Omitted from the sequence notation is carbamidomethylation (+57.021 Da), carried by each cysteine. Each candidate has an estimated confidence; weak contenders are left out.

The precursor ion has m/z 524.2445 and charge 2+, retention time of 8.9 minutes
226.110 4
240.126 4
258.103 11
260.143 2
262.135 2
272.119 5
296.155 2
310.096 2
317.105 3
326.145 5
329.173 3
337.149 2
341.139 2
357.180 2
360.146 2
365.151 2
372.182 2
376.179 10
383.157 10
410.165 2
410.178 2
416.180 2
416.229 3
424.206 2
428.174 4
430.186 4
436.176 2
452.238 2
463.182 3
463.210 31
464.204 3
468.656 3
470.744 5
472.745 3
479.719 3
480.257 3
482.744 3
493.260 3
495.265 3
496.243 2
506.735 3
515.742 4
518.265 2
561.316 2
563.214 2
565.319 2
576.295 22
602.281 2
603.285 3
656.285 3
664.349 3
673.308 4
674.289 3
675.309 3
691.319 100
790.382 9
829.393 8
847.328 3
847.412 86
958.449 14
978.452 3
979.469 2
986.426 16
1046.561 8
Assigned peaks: b3+ at 258.10 | y2+ at 262.14 | internal GVD at 272.12 | internal SND at 317.11 | b4+ at 357.18 | y3+ at 376.18 | y8++ at 424.21 | internal DLSN at 430.19 | y4+ at 463.21 | y9-H2O++ at 479.72 | precursor-NH3++ at 515.74 | y5+ at 576.30 | y6-H2O+ at 673.31 | y6-NH3+ at 674.29 | y6+ at 691.32 | y7+ at 790.38 | y8-H2O+ at 829.39 | y8+ at 847.41 | y9-H2O+ at 958.45
Best hit: AEGVDLSNDK, 99%
Chemical formula: C42H70N12O19
Calculated monoisotopic mass: 1046.4880 Da
Bond coverage: 7 of 9
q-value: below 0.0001
Measured neutral mass: 1046.474 Da
Residues whose order the peaks leave open: A1-E2, D9-K10

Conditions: Proteolysis was carried out with trypsin.